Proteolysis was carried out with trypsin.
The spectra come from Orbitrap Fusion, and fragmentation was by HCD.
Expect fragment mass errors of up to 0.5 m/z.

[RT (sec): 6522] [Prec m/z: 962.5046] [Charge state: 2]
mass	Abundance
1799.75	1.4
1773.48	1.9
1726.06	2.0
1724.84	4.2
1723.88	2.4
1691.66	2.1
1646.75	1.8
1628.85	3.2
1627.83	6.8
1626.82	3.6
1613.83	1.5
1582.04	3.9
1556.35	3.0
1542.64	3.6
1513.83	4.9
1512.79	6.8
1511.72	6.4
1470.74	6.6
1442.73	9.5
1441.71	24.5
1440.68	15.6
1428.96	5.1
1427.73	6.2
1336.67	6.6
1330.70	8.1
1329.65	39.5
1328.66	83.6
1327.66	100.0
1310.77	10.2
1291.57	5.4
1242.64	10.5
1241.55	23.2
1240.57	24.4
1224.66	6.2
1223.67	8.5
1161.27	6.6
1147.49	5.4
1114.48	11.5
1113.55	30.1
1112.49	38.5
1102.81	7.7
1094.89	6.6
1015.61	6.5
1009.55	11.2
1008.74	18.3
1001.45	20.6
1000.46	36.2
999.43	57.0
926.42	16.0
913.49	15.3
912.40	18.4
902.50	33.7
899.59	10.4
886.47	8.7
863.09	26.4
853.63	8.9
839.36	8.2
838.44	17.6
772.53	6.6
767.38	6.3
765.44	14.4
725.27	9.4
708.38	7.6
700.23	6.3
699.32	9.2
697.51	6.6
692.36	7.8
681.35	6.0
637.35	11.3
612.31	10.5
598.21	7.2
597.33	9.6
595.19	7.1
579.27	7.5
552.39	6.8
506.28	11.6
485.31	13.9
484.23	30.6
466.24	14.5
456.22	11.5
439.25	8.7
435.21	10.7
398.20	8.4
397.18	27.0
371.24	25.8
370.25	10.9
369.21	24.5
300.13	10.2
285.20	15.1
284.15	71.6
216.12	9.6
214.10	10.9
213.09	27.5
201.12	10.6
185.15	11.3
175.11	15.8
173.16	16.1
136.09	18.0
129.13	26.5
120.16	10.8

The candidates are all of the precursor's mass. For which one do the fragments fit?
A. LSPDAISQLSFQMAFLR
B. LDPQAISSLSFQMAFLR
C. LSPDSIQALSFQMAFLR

Answer: A
Counting the matched b and y ions gives 17 for A, 11 for B and 12 for C.

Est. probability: 0.99
What each peak is: 175.11 is y1, 435.21 is y3, 506.28 is y4, 637.35 is y5, 765.44 is y6, 912.40 is y7, 999.43 is y8, 1112.49 is y9, 1240.57 is y10, 1327.66 is y11, 1440.68 is y12, 1511.72 is y13, 1626.82 is y14, 1723.88 is y15, 201.12 is b2, 484.23 is b5, 597.33 is b6, 466.24 is b5-H2O, 579.27 is b6-H2O, 173.16 is a2, 456.22 is a5, 120.16 is imm F, 1000.46 is y8 13C, 1113.55 is y9 13C, 1241.55 is y10 13C, 1328.66 is y11 13C, 1512.79 is y13 13C